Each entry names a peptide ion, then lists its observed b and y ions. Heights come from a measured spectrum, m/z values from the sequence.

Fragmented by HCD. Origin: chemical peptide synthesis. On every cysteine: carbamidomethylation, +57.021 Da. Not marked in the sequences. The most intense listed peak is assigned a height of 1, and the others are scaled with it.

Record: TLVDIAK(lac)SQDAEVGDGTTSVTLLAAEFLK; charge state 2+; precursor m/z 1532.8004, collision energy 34
147.11;0.15 y1,
215.14;0.72 b2,
407.27;0.27 y3,
429.23;1.00 b4,
536.31;0.36 y4,
542.32;0.19 b5,
607.34;0.55 y5,
613.36;0.24 b6,
678.38;0.80 y6,
791.47;0.62 y7,
904.55;0.27 y8,
1005.60;0.51 y9,
1104.67;0.20 y10,
1191.70;0.27 y11,
1450.82;0.46 y14,
1622.86;0.65 y16,
1721.93;0.29 y17

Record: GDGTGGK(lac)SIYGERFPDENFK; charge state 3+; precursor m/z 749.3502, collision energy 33
147.11;0.19 y1,
173.06;0.25 b2,
230.08;0.16 b3,
294.18;0.22 y2,
331.12;0.07 b4,
388.15;0.02 b5,
408.22;0.13 y3,
526.76;0.04 y8++,
537.27;0.24 y4,
591.28;0.02 y9++,
619.79;0.24 y10++,
652.29;0.09 y5,
701.33;0.44 y11++,
732.32;0.03 b8,
749.35;0.10 y6,
749.35;0.10 b14++,
757.87;0.23 y12++,
801.38;1.00 y13++,
896.41;0.08 y7,
901.44;0.24 y14++,
929.95;0.42 y15++,
958.46;1.00 y16++,
1008.99;0.08 y17++,
1037.50;0.12 y18++,
1052.52;0.06 y8,
1065.48;0.11 b11,
1181.56;0.03 y9,
1194.53;0.05 b12,
1238.58;0.21 y10,
1401.64;0.25 y11,
1497.70;0.02 b14,
1514.73;0.06 y12,
1601.76;0.09 y13

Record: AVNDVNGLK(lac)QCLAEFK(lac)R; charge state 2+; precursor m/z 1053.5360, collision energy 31
171.11;0.42 b2,
175.12;0.61 y1,
285.16;0.25 b3,
375.24;0.51 y2,
400.18;1.00 b4,
499.25;0.29 b5,
522.30;0.57 y3,
613.29;0.04 b6,
651.35;0.44 y4,
670.32;0.13 b7,
718.88;0.03 y10++,
722.38;0.56 y5,
783.40;0.07 b8,
835.47;0.24 y6,
1111.57;0.05 b10,
1123.56;0.08 y8,
1271.60;0.06 b11

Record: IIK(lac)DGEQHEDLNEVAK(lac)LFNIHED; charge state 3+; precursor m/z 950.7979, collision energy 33
227.18;0.23 b2,
400.15;1.00 y3,
427.29;0.20 b3,
513.23;0.19 y4,
619.29;0.07 b10++,
627.27;0.30 y5,
732.85;0.16 b12++,
774.34;0.56 y6,
797.37;0.15 b13++,
887.43;0.58 y7,
929.45;0.08 y15++,
1087.54;0.25 y8,
1158.58;0.43 y9,
1237.57;0.20 b10,
1257.65;0.16 y10,
1312.61;0.08 y21++,
1350.65;0.11 b11,
1386.69;0.11 y11,
1464.70;0.25 b12,
1593.74;0.12 b13,
1763.84;0.18 b15

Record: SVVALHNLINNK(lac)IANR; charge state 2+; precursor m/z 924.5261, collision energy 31
175.12;1.00 y1,
187.11;0.50 b2,
286.18;0.65 b3,
289.16;0.02 y2,
357.21;0.77 b4,
360.20;0.47 y3,
470.30;0.17 b5,
473.28;0.19 y4,
474.29;0.01 b9++,
531.31;0.04 b10++,
607.36;0.14 b6,
689.88;0.56 y11++,
721.40;0.11 b7,
746.42;0.13 y12++,
781.94;0.06 y13++,
787.44;0.07 y6,
834.48;0.15 b8,
837.47;0.01 b15++,
901.48;0.43 y7,
947.57;0.09 b9,
1014.57;0.18 y8,
1127.65;0.03 y9,
1241.70;0.60 y10,
1375.77;0.05 b12,
1378.76;0.18 y11,
1491.84;0.02 y12,
1562.88;0.20 y13

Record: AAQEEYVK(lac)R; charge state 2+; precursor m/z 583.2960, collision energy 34
136.07;0.17 Imm-Y,
143.08;0.25 b2,
175.12;0.49 y1,
271.14;0.14 b3,
319.19;0.03 y4++,
375.24;0.40 y2,
400.18;0.05 b4,
474.30;0.42 y3,
529.23;0.02 b5,
637.37;0.58 y4,
766.41;0.68 y5,
895.45;1.00 y6,
1023.51;0.23 y7,
1094.55;0.02 y8